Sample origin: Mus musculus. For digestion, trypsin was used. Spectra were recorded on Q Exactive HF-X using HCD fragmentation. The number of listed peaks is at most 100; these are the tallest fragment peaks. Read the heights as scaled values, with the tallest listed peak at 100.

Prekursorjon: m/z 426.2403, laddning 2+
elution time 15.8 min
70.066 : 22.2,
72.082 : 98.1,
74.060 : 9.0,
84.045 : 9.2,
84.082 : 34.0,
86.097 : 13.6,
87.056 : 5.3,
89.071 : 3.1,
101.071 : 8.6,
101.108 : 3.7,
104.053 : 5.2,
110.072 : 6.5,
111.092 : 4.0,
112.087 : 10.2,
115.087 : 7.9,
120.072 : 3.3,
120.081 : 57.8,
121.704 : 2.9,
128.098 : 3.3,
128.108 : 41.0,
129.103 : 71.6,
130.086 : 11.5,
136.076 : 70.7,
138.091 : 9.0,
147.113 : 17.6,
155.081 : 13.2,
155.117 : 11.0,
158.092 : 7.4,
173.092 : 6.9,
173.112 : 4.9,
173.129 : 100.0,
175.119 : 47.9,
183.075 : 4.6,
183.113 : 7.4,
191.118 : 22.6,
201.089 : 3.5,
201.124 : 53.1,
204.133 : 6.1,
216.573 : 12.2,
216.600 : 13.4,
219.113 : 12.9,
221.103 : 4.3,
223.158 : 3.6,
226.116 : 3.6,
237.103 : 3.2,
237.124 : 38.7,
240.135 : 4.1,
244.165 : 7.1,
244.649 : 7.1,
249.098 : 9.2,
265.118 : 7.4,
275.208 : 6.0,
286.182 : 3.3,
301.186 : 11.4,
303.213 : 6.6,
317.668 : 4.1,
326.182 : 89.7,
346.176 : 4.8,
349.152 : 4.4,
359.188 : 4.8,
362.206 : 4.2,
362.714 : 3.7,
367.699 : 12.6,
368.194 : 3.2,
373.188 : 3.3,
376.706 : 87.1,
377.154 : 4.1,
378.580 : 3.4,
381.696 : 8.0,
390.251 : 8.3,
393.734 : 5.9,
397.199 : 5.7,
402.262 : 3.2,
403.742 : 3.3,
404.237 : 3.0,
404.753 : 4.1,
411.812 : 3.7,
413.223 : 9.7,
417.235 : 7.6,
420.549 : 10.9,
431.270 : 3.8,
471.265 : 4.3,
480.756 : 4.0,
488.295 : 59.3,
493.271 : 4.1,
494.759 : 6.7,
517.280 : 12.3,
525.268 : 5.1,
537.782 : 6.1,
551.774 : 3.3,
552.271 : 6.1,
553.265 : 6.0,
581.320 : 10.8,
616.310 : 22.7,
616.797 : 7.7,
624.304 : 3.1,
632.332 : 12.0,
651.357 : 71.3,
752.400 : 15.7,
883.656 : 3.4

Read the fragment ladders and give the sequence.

Charge 2+ and m/z 426.2403 put the neutral mass of the precursor at 850.466 Da.

Stepping through the y ions from the C-terminus, beginning from water plus a proton (19.018):
y1 175.119: +156.101 = R
y2 303.213: +128.094 = K
y3 431.270: +128.057 = Q
y4 488.295: +57.025 = G
y5 651.357: +163.062 = Y
y6 752.400: +101.043 = T
Between the last y ion and the whole peptide (MH+): 99.07 = V

The peptide that matches is VTYGQKR, with a calculated mass of 850.466 Da.

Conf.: 99%
Fragment matches: a2 = 173.13 | imm V = 72.08 | y5++ = 326.18 | y6++ = 376.71 | y5 = 651.36 | imm Y = 136.08 | y4 = 488.30 | b2 = 201.12 | y1 = 175.12 | internal TY-CO = 237.12 | imm K-NH3 = 84.08 | y6 = 752.40 | y6-H2O++ = 367.70 | imm R-NH3 = 112.09 | imm Q-NH3 = 84.05 | imm T = 74.06 | imm Q = 101.07 | prec-H2O++ = 417.24 | internal TY = 265.12 | y1-NH3 = 158.09 | b2-H2O = 183.11 | y4++ = 244.65 | y2 = 303.21 | b3-H2O = 346.18 | internal YGQ = 349.15 | y4-NH3 = 471.27 | y5-NH3++ = 317.67 | y3 = 431.27 | imm K = 101.11 | y6-NH3++ = 368.19